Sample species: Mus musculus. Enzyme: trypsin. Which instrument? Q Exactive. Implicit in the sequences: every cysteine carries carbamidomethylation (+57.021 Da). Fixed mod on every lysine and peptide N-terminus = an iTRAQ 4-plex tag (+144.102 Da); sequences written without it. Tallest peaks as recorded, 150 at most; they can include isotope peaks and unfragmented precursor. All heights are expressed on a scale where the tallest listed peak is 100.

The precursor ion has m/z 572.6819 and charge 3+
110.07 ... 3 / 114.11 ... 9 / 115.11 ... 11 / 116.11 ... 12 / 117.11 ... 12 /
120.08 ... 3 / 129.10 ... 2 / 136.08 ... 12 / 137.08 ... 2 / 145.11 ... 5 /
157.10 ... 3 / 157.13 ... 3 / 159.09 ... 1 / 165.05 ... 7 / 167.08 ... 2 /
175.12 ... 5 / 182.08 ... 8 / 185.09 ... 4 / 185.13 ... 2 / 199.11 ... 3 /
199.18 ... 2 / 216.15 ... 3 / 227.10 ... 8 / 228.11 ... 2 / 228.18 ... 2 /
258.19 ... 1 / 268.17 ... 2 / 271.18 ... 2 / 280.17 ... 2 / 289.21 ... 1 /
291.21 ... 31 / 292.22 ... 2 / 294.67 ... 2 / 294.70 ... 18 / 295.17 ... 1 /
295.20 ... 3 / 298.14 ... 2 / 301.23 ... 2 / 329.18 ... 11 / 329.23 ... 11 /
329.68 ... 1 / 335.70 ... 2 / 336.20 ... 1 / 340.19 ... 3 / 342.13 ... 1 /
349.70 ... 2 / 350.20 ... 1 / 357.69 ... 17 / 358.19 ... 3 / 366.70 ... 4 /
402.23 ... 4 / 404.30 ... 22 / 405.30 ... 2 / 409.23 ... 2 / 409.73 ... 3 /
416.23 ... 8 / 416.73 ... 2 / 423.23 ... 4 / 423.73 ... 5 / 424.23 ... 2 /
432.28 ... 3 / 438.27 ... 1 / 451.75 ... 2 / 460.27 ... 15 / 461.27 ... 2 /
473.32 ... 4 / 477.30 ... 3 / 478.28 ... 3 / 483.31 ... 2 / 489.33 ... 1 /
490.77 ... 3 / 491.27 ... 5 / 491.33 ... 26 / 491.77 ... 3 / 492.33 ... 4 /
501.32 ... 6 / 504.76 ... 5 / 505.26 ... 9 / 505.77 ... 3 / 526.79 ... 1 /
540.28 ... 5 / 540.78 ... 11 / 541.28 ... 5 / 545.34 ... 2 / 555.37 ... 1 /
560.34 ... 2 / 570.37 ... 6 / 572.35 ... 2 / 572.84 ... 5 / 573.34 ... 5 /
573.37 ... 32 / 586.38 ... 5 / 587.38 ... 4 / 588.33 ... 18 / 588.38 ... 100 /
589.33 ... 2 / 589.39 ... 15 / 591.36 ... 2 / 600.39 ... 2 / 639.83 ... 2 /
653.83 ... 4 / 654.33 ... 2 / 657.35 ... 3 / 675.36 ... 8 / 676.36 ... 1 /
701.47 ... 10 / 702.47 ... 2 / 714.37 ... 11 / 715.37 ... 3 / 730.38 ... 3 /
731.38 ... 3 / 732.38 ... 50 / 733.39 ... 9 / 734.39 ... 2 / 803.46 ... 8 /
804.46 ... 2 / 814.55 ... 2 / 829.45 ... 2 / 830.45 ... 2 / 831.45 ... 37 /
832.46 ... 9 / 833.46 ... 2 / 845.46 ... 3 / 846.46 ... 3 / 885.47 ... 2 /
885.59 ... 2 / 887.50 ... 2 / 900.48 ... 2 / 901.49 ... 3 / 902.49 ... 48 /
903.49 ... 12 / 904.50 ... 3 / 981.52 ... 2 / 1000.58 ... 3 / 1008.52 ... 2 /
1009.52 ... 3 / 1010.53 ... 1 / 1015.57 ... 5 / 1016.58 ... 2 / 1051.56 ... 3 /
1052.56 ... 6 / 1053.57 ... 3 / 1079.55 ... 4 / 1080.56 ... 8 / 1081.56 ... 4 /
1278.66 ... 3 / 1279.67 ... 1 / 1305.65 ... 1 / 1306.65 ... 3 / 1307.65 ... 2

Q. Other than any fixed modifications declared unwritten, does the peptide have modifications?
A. The answer is no.

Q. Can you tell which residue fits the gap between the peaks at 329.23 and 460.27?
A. The distance between the peaks is 131.04, which fits the residue mass of methionine (M), 131.04.

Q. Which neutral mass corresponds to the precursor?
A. 1715.024 Da, the result of (m/z minus 1.00728) times 3.

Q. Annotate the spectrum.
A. 291.21 y1, 404.30 y2, 491.33 y3, 588.38 y4, 294.70 y4++, 701.47 y5, 814.55 y6, 885.59 y7, 216.15 b1, 329.23 b2, 460.27 b3, 588.33 b4, 675.36 b5, 732.38 b6, 831.45 b7, 902.49 b8, 1015.57 b9, 473.32 y3-H2O, 570.37 y4-H2O, 657.35 b5-H2O, 714.37 b6-H2O, 885.47 b8-NH3, 301.23 a2, 432.28 a3, 560.34 a4, 803.46 a7, 129.10 int. GV-CO, 157.10 int. GV, 157.13 int. AI-CO, 167.08 int. PS-H2O, 185.09 int. PS, 185.13 int. AI, 145.11 cleaved tag, 114.11 reporter ion, 115.11 reporter ion, 116.11 reporter ion, 117.11 reporter ion, 292.22 y1 isotope, 295.20 y4++ isotope, 405.30 y2 isotope, 461.27 b3 isotope, 492.33 y3 isotope, 589.33 b4 isotope, 589.39 y4 isotope, 676.36 b5 isotope, 702.47 y5 isotope, 715.37 b6-H2O isotope, 733.39 b6 isotope, 734.39 b6 2nd isotope, 804.46 a7 isotope, 832.46 b7 isotope, 833.46 b7 2nd isotope, 903.49 b8 isotope, 904.50 b8 2nd isotope, 1016.58 b9 isotope

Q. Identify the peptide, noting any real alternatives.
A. AIMQSGVAIIPSLK
Certainty: 99%
Lower-ranked matches: none found

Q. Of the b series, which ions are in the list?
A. b1, b2, b3, b4, b5, b6, b7, b8 and b9.

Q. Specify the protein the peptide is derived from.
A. Carboxylesterase 5A (Ces5a, Q6AW46), residues 248 to 261.